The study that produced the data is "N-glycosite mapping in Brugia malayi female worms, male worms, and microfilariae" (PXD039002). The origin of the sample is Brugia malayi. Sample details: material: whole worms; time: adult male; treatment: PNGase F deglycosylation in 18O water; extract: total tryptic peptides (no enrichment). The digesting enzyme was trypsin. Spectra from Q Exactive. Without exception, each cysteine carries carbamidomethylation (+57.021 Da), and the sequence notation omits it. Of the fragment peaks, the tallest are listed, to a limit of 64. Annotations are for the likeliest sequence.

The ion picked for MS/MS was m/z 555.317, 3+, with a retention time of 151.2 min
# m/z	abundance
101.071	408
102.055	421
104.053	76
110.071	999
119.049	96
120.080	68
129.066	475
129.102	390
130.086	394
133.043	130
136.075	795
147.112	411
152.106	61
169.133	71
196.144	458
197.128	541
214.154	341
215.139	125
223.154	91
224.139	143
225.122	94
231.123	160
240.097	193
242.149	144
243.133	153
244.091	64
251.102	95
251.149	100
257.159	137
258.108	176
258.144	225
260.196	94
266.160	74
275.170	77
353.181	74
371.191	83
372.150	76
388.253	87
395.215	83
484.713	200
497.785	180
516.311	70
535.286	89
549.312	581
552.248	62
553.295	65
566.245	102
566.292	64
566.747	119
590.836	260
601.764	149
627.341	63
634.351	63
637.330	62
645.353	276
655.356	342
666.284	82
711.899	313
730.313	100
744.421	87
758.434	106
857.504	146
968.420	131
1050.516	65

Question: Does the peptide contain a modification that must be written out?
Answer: The answer is no.

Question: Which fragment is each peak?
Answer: 147.11 is y1 +K | 260.20 is y2 +L | 744.42 is y6 | 857.50 is y7 +L | 497.79 is y8++ +H | 590.84 is y10++ +SV | 655.36 is y11++ +E | 711.90 is y12++ +I | 242.15 is b2 +QI | 129.10 is y1-H2O | 130.09 is y1-NH3 | 224.14 is b2-H2O | 225.12 is b2-NH3 | 553.30 is b5-H2O | 395.22 is b7-H2O++ | 637.33 is b11-H2O++ | 101.07 is a1 | 214.15 is a2 | 549.31 is precursor-H2O+++ | 215.14 is int IE-CO | 223.15 is int HL-CO | 240.10 is int EQ-H2O | 243.13 is int IE | 244.09 is int NE | 251.15 is int HL | 258.11 is int EQ | 353.18 is int EQL-H2O | 371.19 is int EQL | 372.15 is int NEQ | 102.06 is E immonium | 110.07 is H immonium

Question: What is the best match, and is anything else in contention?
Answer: QIIESVHLNEQLLK (very strong)
Likely interfering peptide: KHQDACLDYAEQIEQLQK/4 at m/z 555.02, with 266.16 is b2 | 275.17 is y2 | 388.25 is y3 | 516.31 is y4 | 645.35 is y5 | 758.43 is y6 | 968.42 is b8